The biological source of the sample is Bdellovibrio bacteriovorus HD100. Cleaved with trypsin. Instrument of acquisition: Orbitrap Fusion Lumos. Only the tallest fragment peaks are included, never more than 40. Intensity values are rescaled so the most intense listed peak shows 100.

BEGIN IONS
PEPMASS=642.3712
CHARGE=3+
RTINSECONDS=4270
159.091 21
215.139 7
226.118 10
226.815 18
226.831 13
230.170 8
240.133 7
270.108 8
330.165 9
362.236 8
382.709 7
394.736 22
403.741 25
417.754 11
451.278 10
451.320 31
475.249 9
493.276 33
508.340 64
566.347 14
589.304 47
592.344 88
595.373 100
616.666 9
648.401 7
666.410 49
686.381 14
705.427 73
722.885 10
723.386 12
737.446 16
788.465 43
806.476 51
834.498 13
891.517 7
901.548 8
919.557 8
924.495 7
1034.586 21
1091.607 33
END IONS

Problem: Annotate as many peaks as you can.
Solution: 451.320 is y1 +K[+304.2071], 508.340 is y2 +G, 595.373 is y3 +S, 666.410 is y4 +A, 737.446 is y5 +A, 834.498 is y6 +P, 417.754 is y6 2+, 891.517 is y7 +G, 362.236 is b1 +[+304.2071]-G, 493.276 is b2 +M, 592.344 is b3 +V, 705.427 is b4 +I, 806.476 is b5 +T, 919.557 is b6 +I, 1034.586 is b7 +D, 1091.607 is b8 +G, 648.401 is y4-H2O, 788.465 is b5-H2O, 901.548 is b6-H2O, 215.139 is IT internal, 226.118 is GPA internal, 240.133 is PAA internal, 270.108 is DGP internal, 330.165 is TID internal

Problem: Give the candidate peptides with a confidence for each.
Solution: [+304.2071]-GMVITIDGPAASGK[+304.2071]
Match probability: 99%

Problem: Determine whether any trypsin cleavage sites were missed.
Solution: No missed sites.

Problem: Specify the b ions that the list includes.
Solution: b1, b2, b3, b4, b5, b6, b7 and b8.

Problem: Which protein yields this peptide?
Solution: Cytidylate kinase (cmk, Q6MP09), residues 2 to 15.